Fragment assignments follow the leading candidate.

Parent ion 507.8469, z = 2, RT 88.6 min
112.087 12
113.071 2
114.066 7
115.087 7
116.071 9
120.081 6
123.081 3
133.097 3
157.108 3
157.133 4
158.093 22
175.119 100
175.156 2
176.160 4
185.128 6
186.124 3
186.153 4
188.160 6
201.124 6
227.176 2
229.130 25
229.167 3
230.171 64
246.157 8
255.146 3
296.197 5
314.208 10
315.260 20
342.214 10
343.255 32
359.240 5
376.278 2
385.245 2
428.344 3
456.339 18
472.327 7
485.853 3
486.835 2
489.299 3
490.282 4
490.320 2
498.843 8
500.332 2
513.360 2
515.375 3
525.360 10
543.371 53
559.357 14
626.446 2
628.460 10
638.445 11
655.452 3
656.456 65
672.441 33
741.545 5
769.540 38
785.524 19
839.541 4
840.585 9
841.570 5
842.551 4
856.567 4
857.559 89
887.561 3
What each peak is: imm. R-NH3 (112.087), y1-H2O (157.108), internal-LA-CO (157.133), y1-NH3 (158.093), y1 (175.119), internal-LA (185.128), internal-LS (201.124), internal-LL (227.176), y2-NH3 (229.130), intact tag (230.171), y2 (246.157), internal-LSL-H2O (296.197), internal-LSL (314.208), a1 (315.260), y3-NH3 (342.214), b1 (343.255), y3 (359.240), internal-SLLA (385.245), a2 (428.344), b2 (456.339), y4 (472.327), p-H2O^2+ (498.843), a3 (515.375), b3-H2O (525.360), b3 (543.371), y5 (559.357), a4 (628.460), b4-H2O (638.445), b4 (656.456), y6 (672.441), a5 (741.545), b5 (769.540), b6 (840.585)
First choice: (+229.16)-LLSLLAR [confident, 99%]
Modified residues: a TMT 6/10/11-plex tag on the N-terminus
Chemical formula: C44[13C]4H88N11[15N]O11
Monoisotopic mass: 1013.6800 Da
Mass error: -0.7 ppm
Intensity explained: 74%
Bonds covered: 6 of 6
Protein: Transcriptional repressor SmtB (smtB, P30340)
Organism: Synechococcus elongatus

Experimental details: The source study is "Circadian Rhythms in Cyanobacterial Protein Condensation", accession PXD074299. The sample under study is from Synechococcus elongatus PCC 7942 = FACHB-805. Recorded for this sample: strain: PCC 7942; time: dusk; extract: soluble supernatant fraction. The proteins underwent trypsin digestion. The instrument in this experiment was Orbitrap Fusion Lumos; ions were fragmented by HCD.